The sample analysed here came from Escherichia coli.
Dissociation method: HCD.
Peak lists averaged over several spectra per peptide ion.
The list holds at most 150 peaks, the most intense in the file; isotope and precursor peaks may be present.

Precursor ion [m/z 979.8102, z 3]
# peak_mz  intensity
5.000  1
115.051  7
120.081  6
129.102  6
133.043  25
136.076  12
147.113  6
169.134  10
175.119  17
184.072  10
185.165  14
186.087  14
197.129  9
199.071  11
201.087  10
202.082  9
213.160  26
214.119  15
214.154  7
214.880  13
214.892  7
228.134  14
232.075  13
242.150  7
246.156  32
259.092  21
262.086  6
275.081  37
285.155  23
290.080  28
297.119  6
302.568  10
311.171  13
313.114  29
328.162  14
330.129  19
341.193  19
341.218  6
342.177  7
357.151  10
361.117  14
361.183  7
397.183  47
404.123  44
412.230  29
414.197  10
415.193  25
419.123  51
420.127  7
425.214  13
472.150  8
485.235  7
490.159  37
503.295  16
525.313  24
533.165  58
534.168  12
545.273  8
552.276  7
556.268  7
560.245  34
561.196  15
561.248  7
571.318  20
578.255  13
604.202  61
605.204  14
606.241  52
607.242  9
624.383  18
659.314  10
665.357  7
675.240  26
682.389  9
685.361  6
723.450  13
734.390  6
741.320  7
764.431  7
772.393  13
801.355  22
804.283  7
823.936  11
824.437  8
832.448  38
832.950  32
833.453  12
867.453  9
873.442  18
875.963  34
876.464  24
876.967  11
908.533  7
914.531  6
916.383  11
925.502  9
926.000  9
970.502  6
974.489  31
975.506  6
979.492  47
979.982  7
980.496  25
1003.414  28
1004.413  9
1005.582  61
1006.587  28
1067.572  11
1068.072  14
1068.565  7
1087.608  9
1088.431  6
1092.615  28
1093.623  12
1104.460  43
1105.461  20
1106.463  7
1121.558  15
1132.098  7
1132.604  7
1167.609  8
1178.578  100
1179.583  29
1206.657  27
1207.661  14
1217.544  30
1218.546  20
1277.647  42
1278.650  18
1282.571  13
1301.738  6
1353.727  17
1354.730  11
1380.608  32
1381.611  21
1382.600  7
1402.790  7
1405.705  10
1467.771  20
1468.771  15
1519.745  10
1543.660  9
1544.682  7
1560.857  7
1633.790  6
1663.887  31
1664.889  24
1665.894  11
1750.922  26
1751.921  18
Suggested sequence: [Carbamyl]-AC[Carbamidomethyl]EEAAEGQVVSPVNFNSPGQVVIAGHK
How sure: 99%
Formula: C125H197N37O43S | Theoretical neutral mass: 2936.4087 Da | Explained intensity: 47% | Backbone bonds with an ion: 22 of 27 | Organism: Escherichia coli
Peak assignments: 115.05 b1, 120.08 F immonium, 129.10 y1-H2O, 133.04 C(cam) immonium, 147.11 y1, 242.15 internal IAG, 275.08 b2, 285.16 internal GQV, 311.17 internal PVN, 330.13 internal EEA, 341.19 y3, 341.22 internal VIAG, 361.18 internal VNF, 404.12 b3, 412.23 y4, 414.20 internal EGQV, 419.12 internal C[Carbamidomethyl]EE, 420.13 internal C[Carbamidomethyl]EE+i, 490.16 internal C[Carbamidomethyl]EEA, 503.30 y10(2+), 525.31 y5, 533.17 b4, 534.17 b4+i, 604.20 b5, 605.20 b5+i, 624.38 y6, 659.31 internal PVNFNS, 675.24 b6, 723.45 y7, 734.39 y14(2+), 804.28 b7, 823.94 y16-NH3(2+), 824.44 y16-NH3(2+)+i, 832.45 y16(2+), 832.95 y16(2+)+i, 833.45 y16(2+)+2i, 867.45 y17-NH3(2+), 875.96 y17(2+), 876.46 y17(2+)+i, 876.97 y17(2+)+2i, 908.53 y9, 925.50 y18(2+), 926.00 y18(2+)+i, 1005.58 y10, 1006.59 y10+i, 1067.57 y21(2+), 1068.07 y21(2+)+i, 1068.57 y21(2+)+2i, 1088.43 b10, 1092.62 y11, 1093.62 y11+i, 1132.10 y22(2+), 1132.60 y22(2+)+i, 1167.61 y23(2+), 1206.66 y12, 1207.66 y12+i, 1353.73 y13, 1354.73 y13+i, 1467.77 y14, 1468.77 y14+i, 1663.89 y16, 1664.89 y16+i, 1665.89 y16+2i, 1750.92 y17, 1751.92 y17+i